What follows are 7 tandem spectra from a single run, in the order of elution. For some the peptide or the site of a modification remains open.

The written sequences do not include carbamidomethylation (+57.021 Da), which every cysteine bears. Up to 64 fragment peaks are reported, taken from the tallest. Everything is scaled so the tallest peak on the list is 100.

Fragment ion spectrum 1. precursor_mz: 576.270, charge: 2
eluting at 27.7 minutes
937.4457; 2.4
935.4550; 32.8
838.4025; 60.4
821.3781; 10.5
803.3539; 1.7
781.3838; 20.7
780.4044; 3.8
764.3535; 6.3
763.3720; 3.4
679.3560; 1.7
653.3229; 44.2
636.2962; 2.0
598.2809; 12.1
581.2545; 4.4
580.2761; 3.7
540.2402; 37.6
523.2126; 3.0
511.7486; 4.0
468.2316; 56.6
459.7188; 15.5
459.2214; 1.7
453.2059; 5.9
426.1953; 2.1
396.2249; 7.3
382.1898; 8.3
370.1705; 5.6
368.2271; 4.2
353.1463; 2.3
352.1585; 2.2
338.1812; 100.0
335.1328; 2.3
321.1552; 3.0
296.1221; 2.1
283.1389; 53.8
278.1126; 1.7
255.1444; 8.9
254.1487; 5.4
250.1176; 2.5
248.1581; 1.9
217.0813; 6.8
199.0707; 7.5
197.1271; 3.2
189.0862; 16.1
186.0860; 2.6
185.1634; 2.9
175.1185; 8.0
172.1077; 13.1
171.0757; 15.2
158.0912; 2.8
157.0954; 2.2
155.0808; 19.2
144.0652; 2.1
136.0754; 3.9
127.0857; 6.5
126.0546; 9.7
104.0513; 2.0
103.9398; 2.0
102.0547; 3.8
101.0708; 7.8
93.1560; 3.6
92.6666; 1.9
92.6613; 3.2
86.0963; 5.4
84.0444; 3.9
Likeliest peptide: ESPGQLSDYR
Chance of being right: 0.99
Elemental formula: C48H74N14O19 | Share of listed intensity explained: 84% | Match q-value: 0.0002 | Protein: Protein LEG1 homolog (LEG1, Q6P5S2) | Location: 35-44 | Taxon: Homo sapiens | Residues whose order the peaks leave open: none
Peaks accounted for:
- 84.0444: E-H2O immonium
- 86.0963: L/I immonium
- 101.0708: Q immonium
- 102.0547: a1
- 127.0857: internal PG-CO
- 136.0754: Y immonium
- 155.0808: internal PG
- 158.0912: y1-NH3
- 175.1185: y1
- 186.0860: internal GQ
- 189.0862: a2
- 199.0707: b2-H2O
- 217.0813: b2
- 283.1389: internal PGQ
- 296.1221: b3-H2O
- 321.1552: y2-NH3
- 338.1812: y2
- 353.1463: b4-H2O
- 370.1705: internal SPGQ
- 382.1898: y6-H2O(2+)
- 396.2249: internal PGQL
- 453.2059: y3
- 459.2214: y8-H2O(2+)
- 459.7188: y8-NH3(2+)
- 468.2316: y8(2+)
- 511.7486: y9(2+)
- 523.2126: y4-NH3
- 540.2402: y4
- 598.2809: internal PGQLSD
- 636.2962: y5-NH3
- 653.3229: y5
- 763.3720: y6-H2O
- 764.3535: y6-NH3
- 781.3838: y6
- 821.3781: y7-NH3
- 838.4025: y7
- 935.4550: y8

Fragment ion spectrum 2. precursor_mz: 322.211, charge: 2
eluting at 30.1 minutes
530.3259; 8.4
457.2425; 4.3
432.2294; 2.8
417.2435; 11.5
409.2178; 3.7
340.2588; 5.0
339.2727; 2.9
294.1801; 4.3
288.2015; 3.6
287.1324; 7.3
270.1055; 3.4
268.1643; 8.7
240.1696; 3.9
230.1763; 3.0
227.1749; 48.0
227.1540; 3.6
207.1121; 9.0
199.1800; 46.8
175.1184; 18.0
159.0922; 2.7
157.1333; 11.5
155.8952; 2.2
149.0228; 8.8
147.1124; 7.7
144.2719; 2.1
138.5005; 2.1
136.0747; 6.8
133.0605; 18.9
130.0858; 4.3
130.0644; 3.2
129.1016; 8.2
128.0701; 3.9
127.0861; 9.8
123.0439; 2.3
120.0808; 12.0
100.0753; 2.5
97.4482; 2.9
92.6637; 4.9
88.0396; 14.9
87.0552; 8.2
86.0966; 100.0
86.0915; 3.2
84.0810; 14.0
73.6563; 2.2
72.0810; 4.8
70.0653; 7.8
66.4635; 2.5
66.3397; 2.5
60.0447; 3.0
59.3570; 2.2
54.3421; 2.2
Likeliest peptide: LLAAAGK
Chance of being right: 0.75
Peaks accounted for:
- 84.0810: K-NH3 immonium
- 86.0966: L/I immonium
- 129.1016: y1-H2O
- 130.0858: y1-NH3
- 147.1124: y1
- 199.1800: a2
- 227.1749: b2
- 417.2435: y5
- 530.3259: y6

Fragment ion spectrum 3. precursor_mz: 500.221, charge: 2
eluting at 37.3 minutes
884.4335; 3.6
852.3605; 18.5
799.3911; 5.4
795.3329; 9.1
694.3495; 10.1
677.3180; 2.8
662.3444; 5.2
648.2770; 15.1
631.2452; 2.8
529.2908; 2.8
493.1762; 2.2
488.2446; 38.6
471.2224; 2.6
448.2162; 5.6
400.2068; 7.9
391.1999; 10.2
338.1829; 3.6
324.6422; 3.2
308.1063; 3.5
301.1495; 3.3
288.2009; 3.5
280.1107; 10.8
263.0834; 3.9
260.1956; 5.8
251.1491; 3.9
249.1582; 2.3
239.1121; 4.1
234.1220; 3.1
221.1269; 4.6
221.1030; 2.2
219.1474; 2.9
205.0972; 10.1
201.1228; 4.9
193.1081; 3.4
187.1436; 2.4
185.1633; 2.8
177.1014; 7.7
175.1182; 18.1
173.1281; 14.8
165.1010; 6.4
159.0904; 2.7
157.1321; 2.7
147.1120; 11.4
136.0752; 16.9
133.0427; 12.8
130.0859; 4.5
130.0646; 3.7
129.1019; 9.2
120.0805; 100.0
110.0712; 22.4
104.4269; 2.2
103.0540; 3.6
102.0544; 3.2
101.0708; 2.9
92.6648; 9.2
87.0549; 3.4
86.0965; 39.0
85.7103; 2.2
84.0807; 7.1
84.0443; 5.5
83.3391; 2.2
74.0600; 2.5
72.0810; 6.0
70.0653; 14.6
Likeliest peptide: FGFCPSER
Chance of being right: 0.99
Elemental formula: C44H62N12O13S | Share of listed intensity explained: 49% | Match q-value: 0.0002 | Protein: Matrix metalloproteinase-9 (MMP9, P14780) | Location: 268-275 | Taxon: Homo sapiens | Residues whose order the peaks leave open: P5-E7
Peaks accounted for:
- 70.0653: P immonium
- 84.0443: E-H2O immonium
- 102.0544: E immonium
- 120.0805: F immonium
- 133.0427: C(cam) immonium
- 175.1182: y1
- 177.1014: a2
- 205.0972: b2
- 280.1107: internal FC-CO
- 308.1063: internal FC
- 324.6422: y5(2+)
- 471.2224: y4-NH3
- 488.2446: y4
- 631.2452: y5-NH3
- 648.2770: y5
- 795.3329: y6
- 852.3605: y7

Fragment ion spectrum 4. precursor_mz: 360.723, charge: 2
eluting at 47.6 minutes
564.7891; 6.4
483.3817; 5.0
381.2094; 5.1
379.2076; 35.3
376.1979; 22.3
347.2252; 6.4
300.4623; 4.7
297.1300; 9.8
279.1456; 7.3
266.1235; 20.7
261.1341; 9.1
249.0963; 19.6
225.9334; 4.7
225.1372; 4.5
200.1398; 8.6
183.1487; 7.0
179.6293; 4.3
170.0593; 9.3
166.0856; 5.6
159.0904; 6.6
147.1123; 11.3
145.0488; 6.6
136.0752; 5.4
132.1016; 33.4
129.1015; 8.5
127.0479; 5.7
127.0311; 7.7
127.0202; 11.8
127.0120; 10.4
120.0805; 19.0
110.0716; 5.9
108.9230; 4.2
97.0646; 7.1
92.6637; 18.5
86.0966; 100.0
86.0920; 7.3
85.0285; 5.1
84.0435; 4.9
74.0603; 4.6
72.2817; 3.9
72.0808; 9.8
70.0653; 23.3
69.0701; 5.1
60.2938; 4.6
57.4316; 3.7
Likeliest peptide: none found

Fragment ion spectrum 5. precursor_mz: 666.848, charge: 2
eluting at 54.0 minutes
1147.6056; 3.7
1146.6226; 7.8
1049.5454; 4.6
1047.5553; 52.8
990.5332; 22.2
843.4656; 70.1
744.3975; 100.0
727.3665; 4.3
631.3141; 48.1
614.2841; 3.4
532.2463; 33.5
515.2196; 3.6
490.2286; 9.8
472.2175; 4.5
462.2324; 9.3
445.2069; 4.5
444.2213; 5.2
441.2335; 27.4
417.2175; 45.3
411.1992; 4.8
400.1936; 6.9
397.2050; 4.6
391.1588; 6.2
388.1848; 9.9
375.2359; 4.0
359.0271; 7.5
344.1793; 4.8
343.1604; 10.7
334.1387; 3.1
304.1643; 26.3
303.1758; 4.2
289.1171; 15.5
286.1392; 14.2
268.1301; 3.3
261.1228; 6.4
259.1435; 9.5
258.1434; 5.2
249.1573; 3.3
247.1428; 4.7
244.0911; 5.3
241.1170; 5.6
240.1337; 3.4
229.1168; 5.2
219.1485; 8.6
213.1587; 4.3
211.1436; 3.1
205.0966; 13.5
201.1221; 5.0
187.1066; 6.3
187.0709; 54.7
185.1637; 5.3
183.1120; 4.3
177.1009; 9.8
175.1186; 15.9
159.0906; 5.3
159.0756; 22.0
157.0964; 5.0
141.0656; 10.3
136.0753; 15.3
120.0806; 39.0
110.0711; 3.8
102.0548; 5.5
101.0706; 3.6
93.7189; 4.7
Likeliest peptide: GEVGFVLVDNQR
Chance of being right: 0.99
Elemental formula: C58H93N17O19 | Share of listed intensity explained: 78% | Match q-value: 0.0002 | Protein: IgGFc-binding protein (FCGBP, Q9Y6R7) | Location: 545-556 | Taxon: Homo sapiens | Residues whose order the peaks leave open: G1-E2
Peaks accounted for:
- 101.0706: Q immonium
- 102.0548: E immonium
- 120.0806: F immonium
- 157.0964: internal VG
- 159.0756: a2
- 175.1186: y1
- 177.1009: internal GF-CO
- 185.1637: internal VL-CO
- 187.0709: b2
- 201.1221: internal EV-CO
- 205.0966: internal GF
- 213.1587: internal VL
- 219.1485: internal FV-CO
- 229.1168: internal EV
- 247.1428: internal FV
- 258.1434: a3
- 268.1301: b3-H2O
- 286.1392: b3
- 303.1758: y2
- 304.1643: internal VGF
- 343.1604: b4
- 400.1936: y3-NH3
- 417.2175: y3
- 462.2324: a5
- 472.2175: b5-H2O
- 490.2286: b5
- 515.2196: y4-NH3
- 532.2463: y4
- 614.2841: y5-NH3
- 631.3141: y5
- 727.3665: y6-NH3
- 744.3975: y6
- 843.4656: y7
- 990.5332: y8
- 1047.5553: y9
- 1146.6226: y10

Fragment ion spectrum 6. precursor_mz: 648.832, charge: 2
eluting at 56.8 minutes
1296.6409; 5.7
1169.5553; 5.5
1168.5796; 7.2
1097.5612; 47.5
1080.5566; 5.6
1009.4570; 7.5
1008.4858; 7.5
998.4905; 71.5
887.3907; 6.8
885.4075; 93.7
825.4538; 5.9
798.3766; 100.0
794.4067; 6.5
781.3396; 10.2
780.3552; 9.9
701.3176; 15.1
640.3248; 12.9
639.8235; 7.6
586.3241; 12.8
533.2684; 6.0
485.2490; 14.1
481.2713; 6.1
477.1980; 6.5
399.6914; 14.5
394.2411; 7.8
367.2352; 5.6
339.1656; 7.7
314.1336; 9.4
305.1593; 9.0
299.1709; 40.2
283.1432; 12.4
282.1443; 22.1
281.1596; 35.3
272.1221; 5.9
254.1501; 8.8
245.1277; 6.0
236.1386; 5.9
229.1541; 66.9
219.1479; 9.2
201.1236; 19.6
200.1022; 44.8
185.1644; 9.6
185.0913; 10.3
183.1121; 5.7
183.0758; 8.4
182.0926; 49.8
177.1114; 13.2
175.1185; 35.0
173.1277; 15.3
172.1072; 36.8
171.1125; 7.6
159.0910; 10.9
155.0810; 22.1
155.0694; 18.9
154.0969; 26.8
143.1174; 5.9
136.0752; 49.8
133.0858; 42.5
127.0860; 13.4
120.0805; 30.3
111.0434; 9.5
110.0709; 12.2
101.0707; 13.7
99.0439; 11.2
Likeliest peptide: QAVRVSPCHSR
Chance of being right: 0.75
Not ruled out: QAVVRSPCHSR (prob. 0.10)
Two adjacent residues could be the other way round.
Peaks accounted for (best match):
- 101.0707: a1
- 110.0709: H immonium
- 172.1072: a2
- 175.1185: y1
- 182.0926: b2-H2O
- 183.0758: b2-NH3
- 200.1022: b2
- 281.1596: b3-H2O
- 282.1443: b3-NH3
- 299.1709: b3
- 639.8235: parent-H2O(2+)
- 998.4905: y8
- 1097.5612: y9

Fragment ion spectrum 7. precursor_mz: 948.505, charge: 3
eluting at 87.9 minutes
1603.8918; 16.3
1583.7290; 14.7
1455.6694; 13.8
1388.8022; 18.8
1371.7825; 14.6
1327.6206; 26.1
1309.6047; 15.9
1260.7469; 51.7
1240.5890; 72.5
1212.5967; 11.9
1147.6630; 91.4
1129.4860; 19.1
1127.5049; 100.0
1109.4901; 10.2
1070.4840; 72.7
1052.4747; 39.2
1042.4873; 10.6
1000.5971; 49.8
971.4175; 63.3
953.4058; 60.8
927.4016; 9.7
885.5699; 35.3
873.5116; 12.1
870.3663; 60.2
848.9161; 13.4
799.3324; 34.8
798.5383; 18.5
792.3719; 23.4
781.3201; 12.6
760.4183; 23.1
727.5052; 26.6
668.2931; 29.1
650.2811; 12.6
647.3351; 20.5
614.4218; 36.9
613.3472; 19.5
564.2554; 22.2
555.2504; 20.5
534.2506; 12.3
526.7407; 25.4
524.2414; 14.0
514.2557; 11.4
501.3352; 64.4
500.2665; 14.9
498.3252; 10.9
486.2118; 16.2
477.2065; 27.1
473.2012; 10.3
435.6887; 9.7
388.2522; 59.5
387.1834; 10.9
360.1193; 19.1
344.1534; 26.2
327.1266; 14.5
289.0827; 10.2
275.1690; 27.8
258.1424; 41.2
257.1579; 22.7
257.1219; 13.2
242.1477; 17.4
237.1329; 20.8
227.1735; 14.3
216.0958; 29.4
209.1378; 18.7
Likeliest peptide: HVGTEGSMATVGLSQQLFDSALLLLQK
Chance of being right: 0.99
Elemental formula: C125H207N33O40S | Share of listed intensity explained: 88% | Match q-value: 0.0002 | Protein: BPI fold-containing family B member 2 (BPIFB2, Q8N4F0) | Location: 247-273 | Taxon: Homo sapiens | Residues whose order the peaks leave open: H1-V2, G3-E5, G6-S7, Q26-K27
Peaks accounted for:
- 209.1378: a2
- 216.0958: internal SQ
- 227.1735: internal LL
- 237.1329: b2
- 242.1477: internal QL
- 257.1219: internal QQ
- 257.1579: y2-H2O
- 258.1424: y2-NH3
- 275.1690: y2
- 344.1534: internal SQQ
- 387.1834: internal VGTE
- 388.2522: y3
- 435.6887: b9(2+)
- 477.2065: b10-H2O(2+)
- 486.2118: b10(2+)
- 501.3352: y4
- 524.2414: b5
- 526.7407: b11-H2O(2+)
- 555.2504: b12-H2O(2+)
- 564.2554: b12(2+)
- 614.4218: y5
- 650.2811: b7-H2O
- 668.2931: b7
- 727.5052: y6
- 781.3201: b8-H2O
- 792.3719: b16(2+)
- 798.5383: y7
- 799.3324: b8
- 848.9161: b17(2+)
- 870.3663: b9
- 885.5699: y8
- 953.4058: b10-H2O
- 971.4175: b10
- 1000.5971: y9
- 1042.4873: a11
- 1052.4747: b11-H2O
- 1070.4840: b11
- 1109.4901: b12-H2O
- 1127.5049: b12
- 1147.6630: y10
- 1212.5967: a13
- 1240.5890: b13
- 1260.7469: y11
- 1309.6047: b14-H2O
- 1327.6206: b14
- 1371.7825: y12-NH3
- 1388.8022: y12
- 1455.6694: b15
- 1583.7290: b16
- 1603.8918: y14

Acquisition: Sampled organism(s): Homo sapiens. The sample: material: saliva. The peptides result from digestion with trypsin. Fragmentation by HCD; spectra measured on Q Exactive.